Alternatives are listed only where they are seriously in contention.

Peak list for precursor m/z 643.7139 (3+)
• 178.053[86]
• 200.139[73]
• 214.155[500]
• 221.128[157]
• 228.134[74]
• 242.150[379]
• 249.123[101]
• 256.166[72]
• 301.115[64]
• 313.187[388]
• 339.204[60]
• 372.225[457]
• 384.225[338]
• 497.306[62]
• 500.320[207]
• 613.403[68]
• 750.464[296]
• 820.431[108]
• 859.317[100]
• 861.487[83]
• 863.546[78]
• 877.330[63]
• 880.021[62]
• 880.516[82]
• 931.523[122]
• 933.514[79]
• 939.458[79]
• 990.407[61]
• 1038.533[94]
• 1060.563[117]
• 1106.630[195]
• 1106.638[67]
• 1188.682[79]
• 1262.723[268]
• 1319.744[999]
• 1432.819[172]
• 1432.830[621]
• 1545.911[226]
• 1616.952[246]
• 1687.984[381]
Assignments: y4+ (372.225); y5+ (500.320); y6+ (613.403); y7+ (750.464); y8+ (863.546); y10+ (1106.630); y12+ (1262.723); y13+ (1319.744); y14+ (1432.830); y15+ (1545.911); y16+ (1616.952); y17+ (1687.984); y18++ (880.021); b2+ (242.150); b3+ (313.187); b4+ (384.225); b5+ (497.306); y2-H2O+ (200.139); y11-NH3+ (1188.682); a2+ (214.155); int(LGG) (228.134); int(AAI) (256.166); y18++ M+1 (880.516)
Call: [+57.0215]-LAAAILGGVDQIHIKPGAK
Confidence in the match: 80%
Runners-up: something unlisted - 20%
Precursor neutral mass: 1928.120 Da

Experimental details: Taxonomy: Mus musculus. Recorded for this sample: strain: EGFP-SSC cell line; material: spermatogonial stem cell lysate; treatment: H3K9me2 peptide bait; time: 48 h differentiation co-culture; extract: biotin-streptavidin peptide pull-down, on-bead digest. enzyme=trypsin. The instrument in this experiment was Orbitrap Fusion Lumos. Peaks come from MaxQuant's processed lists, in which most multiply charged fragments are given as 1+.